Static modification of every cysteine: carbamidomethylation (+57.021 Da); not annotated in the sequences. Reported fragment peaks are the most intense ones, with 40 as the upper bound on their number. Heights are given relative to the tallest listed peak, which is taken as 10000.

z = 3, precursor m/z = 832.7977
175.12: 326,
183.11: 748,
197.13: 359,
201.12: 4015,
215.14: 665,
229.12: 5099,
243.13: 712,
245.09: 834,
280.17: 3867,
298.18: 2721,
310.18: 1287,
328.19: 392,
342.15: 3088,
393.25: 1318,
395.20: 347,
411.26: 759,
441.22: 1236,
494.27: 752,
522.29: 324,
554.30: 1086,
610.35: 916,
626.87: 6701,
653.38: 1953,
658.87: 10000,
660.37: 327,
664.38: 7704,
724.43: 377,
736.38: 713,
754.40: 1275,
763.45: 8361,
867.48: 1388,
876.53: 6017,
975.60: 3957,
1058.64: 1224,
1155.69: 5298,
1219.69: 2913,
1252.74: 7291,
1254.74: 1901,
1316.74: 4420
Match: EVVEPVTILEAPPM(ox)VIVGIVGYR - 0.99
Modified residues: oxidation on M14
Matched intensity: 95%
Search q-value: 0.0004
Order not fixed by the main ion series: E1-V2, E4-T7, L9-A11, P13-M14, G18-I19, G21-Y22
What each peak is: 658.87 -> y12(2+); 763.45 -> y7; 664.38 -> y6; 1252.74 -> y12-CH4SO; 626.87 -> y12-CH4SO(2+); 876.53 -> y8; 1155.69 -> y11-CH4SO; 229.12 -> b2; 1316.74 -> y12; 201.12 -> a2; 975.60 -> y9; 280.17 -> internal PVT-H2O; 342.15 -> internal PPM(ox); 1219.69 -> y11; 298.18 -> internal PVT; 653.38 -> internal PVTILE; 867.48 -> b8; 310.18 -> b3-H2O; 754.40 -> b7; 441.22 -> internal PPM(ox)V; 1058.64 -> y10-CH4SO; 554.30 -> internal PPM(ox)VI; 610.35 -> y11(2+); 245.09 -> internal PM(ox); 411.26 -> internal PVTI; 494.27 -> y4; 736.38 -> b7-H2O; 243.13 -> internal LE; 215.14 -> internal TI; 328.19 -> b3; 197.13 -> internal PV; 395.20 -> y3; 175.12 -> y1

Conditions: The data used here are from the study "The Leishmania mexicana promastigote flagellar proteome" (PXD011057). The sample originates from Leishmania mexicana MHOM/GT/2001/U1103. Experimental condition: run type: fraction series; time: promastigote stage; material: deflagellated cell bodies; extract: detergent-soluble (1% octylglucoside supernatant); fraction: gel slice 3. Protease: trypsin. Instrument for these spectra: Q Exactive.